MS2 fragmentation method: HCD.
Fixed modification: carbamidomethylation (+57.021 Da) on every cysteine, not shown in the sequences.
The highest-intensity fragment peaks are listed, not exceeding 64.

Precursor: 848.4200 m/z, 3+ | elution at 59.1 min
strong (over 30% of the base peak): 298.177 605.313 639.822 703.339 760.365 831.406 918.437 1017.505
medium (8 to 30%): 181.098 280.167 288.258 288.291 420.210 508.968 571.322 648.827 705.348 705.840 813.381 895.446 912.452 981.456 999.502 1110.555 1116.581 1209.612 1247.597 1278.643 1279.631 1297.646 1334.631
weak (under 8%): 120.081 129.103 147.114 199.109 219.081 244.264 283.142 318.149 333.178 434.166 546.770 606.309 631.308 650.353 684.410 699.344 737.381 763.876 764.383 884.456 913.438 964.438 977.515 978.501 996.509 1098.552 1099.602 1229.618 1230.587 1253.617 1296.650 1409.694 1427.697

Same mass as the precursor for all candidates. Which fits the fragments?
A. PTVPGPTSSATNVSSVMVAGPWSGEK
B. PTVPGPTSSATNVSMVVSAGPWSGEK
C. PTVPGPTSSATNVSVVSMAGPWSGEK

Best fit: B
Totals of matched b and y ions: 17 for A, 21 for B and 17 for C.

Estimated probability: 99%
Marked peaks:
147.114	y1
333.178	y3
420.210	y4
703.339	y6
760.365	y7
831.406	y8
918.437	y9
1017.505	y10
1116.581	y11
1247.597	y12
1334.631	y13
199.109	b2
298.177	b3
650.353	b7
737.381	b8
895.446	b10
996.509	b11
1110.555	b12
1209.612	b13
1296.650	b14
1427.697	b15
129.103	y1-H2O
813.381	y8-H2O
999.502	y10-H2O
1098.552	y11-H2O
1229.618	y12-H2O
1230.587	y12-NH3
181.098	b2-H2O
280.167	b3-H2O
978.501	b11-H2O
1278.643	b14-H2O
1279.631	b14-NH3
1409.694	b15-H2O
219.081	internal SM
318.149	internal VSM